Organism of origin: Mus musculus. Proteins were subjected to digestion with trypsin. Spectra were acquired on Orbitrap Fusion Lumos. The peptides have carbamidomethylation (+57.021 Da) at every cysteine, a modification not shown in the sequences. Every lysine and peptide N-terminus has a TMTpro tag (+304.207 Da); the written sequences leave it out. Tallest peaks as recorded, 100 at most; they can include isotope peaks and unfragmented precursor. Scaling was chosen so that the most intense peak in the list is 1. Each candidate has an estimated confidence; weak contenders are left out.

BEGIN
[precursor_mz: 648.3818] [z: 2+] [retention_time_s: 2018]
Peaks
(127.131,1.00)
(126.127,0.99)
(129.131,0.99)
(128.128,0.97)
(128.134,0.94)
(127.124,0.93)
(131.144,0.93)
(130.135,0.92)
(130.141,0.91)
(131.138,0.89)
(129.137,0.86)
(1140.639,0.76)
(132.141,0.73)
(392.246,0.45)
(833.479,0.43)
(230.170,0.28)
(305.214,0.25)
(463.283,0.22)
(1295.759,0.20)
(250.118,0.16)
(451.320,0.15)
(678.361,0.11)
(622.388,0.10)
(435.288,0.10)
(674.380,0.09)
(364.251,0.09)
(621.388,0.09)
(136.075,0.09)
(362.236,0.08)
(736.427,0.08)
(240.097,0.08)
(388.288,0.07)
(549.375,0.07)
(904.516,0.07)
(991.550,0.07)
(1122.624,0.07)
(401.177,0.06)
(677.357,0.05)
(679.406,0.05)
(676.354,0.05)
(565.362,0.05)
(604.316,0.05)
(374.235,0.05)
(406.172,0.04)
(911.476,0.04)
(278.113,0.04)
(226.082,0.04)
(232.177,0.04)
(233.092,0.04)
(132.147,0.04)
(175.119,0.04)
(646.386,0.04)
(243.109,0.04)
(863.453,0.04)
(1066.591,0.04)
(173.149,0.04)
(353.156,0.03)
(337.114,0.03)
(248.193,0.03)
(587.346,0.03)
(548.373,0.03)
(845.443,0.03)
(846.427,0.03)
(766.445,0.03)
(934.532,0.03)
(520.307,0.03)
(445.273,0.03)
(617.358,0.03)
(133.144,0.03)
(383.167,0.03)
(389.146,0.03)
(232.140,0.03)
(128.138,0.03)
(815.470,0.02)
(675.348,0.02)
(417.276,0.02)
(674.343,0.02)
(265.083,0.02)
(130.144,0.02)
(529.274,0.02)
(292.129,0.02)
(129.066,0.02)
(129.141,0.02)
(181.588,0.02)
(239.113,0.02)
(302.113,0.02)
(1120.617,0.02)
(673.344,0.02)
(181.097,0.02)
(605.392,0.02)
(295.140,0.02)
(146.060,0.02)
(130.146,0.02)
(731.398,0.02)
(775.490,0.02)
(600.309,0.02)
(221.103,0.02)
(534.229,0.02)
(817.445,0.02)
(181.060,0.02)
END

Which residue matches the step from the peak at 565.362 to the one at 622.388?
Gap 57.026: glycine (G), residue mass 57.021.

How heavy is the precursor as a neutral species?
1294.749 Da, from (m/z − 1.00728) × 2.

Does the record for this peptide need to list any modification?
Nope.

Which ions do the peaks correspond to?
451.320 y1, 565.362 y2, 622.388 y3, 679.406 y4, 736.427 y5, 833.479 y6, 904.516 y7, 392.246 b1, 463.283 b2, 617.358 b4, 674.380 b5, 731.398 b6, 845.443 b7, 445.273 b2-H2O, 364.251 a1, 435.288 a2, 646.386 a5, 817.445 a7, 1295.759 precursor, 383.167 internal PGGGN, 305.214 intact tag, 126.127 reporter, 127.124 reporter, 127.131 reporter, 128.128 reporter, 128.134 reporter, 128.138 reporter, 129.131 reporter, 129.137 reporter, 129.141 reporter, 130.135 reporter, 130.141 reporter, 130.144 reporter, 130.146 reporter, 131.138 reporter, 131.144 reporter, 132.141 reporter, 132.147 reporter, 133.144 reporter

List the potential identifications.
SAPGGGNK, 99%

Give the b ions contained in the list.
b1, b2, b4, b5, b6 and b7.